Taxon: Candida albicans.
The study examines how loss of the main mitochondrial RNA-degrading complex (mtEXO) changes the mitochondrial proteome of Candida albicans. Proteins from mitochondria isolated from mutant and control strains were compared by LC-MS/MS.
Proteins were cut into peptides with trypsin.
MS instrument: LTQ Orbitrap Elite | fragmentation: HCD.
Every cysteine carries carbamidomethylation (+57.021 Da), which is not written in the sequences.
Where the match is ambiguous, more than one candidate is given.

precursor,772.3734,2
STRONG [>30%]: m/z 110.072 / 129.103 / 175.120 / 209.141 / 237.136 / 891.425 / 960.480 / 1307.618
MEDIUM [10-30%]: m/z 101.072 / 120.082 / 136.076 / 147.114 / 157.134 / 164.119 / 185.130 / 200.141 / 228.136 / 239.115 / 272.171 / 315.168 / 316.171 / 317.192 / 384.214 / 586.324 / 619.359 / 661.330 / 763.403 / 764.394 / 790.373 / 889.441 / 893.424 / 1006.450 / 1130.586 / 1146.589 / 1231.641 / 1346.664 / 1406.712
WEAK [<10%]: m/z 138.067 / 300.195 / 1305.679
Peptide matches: {"HVSTLN(+0.98)GTCMAVPR": "80%"}
Annotation: imm(H) 110.07, y1 175.12, a2 209.14, b2 237.14, y2 272.17, y8 891.43, y9 1006.45, y12 1307.62